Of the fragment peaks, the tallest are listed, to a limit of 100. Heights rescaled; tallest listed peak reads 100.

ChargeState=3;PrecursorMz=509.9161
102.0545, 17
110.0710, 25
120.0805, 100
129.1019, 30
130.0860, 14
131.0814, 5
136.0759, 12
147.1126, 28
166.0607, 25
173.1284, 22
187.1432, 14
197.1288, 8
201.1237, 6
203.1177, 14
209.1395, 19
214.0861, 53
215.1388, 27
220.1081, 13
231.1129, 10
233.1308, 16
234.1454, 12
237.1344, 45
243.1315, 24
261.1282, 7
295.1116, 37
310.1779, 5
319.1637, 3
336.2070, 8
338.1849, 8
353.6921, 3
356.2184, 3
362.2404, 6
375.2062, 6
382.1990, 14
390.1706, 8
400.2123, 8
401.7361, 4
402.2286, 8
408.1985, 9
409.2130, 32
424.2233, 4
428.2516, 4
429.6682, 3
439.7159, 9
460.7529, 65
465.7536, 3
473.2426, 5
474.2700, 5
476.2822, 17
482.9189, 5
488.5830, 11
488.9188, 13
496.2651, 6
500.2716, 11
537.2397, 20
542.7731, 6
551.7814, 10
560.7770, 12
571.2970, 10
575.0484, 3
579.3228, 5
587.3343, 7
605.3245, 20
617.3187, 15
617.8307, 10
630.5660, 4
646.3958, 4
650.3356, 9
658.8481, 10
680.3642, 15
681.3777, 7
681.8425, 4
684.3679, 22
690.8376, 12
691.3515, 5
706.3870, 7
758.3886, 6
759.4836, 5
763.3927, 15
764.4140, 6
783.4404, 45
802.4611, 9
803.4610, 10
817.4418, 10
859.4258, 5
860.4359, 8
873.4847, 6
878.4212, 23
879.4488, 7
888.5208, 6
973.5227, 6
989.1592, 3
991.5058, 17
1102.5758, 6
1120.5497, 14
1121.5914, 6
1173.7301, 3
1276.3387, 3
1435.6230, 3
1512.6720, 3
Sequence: FM(ox)IELDGTENKSK
Reliability: very high
Formula: C65H106N16O24S | Calculated monoisotopic mass: 1526.7287 Da | Error: -1.4 ppm | Explained intensity: 39% | Bond coverage: 12 of 12 | Protein: Beta-enolase (ENO3, P13929) | Protein positions: 93-105 | Stretches of unproven order: none
Fragment assignments: 120.0805 (imm F) | 295.1116 (b2+) | 129.1019 (y1-H2O+) | 147.1126 (y1+) | 878.4212 (y8+) | 605.3245 (y5+) | 537.2397 (b4+) | 476.2822 (y4+) | 991.5058 (y9+) | 102.0545 (imm E) | 617.3187 (y11++) | 763.3927 (y7+) | 382.1990 (y7++) | 1120.5497 (y10+) | 130.0860 (y1-NH3+) | 488.9188 (p-CH4SO+++ isotope) | 560.7770 (y10++) | 234.1454 (y2+) | 690.8376 (y12++) | 488.5830 (p-CH4SO+++) | 231.1129 (b2-CH4SO+) | 551.7814 (y10-H2O++) | 408.1985 (b3+) | 439.7159 (y8++) | 390.1706 (M(ox)IE internal) | 362.2404 (y3+) | 473.2426 (b4-CH4SO+) | 859.4258 (b8-CH4SO+) | 681.8425 (y12-H2O++) | 353.6921 (y6++) | 356.2184 (IEL internal)

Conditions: Organism: Homo sapiens. Peptides were produced with trypsin as the protease. Which fragmentation method? HCD.